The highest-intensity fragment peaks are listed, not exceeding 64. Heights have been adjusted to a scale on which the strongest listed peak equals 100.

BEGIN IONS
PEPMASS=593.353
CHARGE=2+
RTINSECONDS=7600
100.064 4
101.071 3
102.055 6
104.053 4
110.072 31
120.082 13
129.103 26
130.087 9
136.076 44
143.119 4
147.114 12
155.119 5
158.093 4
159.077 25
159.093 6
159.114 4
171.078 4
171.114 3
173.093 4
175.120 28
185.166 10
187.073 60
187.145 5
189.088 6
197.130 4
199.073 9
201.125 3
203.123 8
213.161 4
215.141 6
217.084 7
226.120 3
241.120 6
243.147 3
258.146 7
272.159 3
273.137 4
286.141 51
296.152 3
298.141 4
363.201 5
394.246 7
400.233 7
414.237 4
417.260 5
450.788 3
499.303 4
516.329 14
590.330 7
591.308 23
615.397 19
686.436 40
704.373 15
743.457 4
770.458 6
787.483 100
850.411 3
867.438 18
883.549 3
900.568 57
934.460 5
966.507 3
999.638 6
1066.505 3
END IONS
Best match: DAVITAVVNKR [almost certain, 99%]
PTMs: none; Backbone bonds with an ion: 8 of 10; Residues the ladder does not order: D1-A2, N9-K10
Peak identities:
175.12	y1+ +R
417.26	y3+ +NK
516.33	y4+ +V
615.40	y5+ +V
686.44	y6+ +A
787.48	y7+ +T
394.25	y7++
900.57	y8+ +I
450.79	y8++
999.64	y9+ +V
187.07	b2+ +DA
286.14	b3+ +V
158.09	y1-NH3+
400.23	y3-NH3+
499.30	y4-NH3+
770.46	y7-NH3+
883.55	y8-NH3+
159.08	a2+
258.15	a3+
143.12	internal AV-CO
171.11	internal AV
173.09	internal TA
185.17	internal VI-CO
187.15	internal IT-CO
197.13	internal IT-H2O
213.16	internal VI
215.14	internal IT
243.15	internal NK

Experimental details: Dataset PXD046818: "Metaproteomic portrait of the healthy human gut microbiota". Sample details: organism: human gut metagenome; material: feces; clinical group: healthy. The peptides come from proteins digested with trypsin. MS/MS on orbitrap, fragmentation by HCD.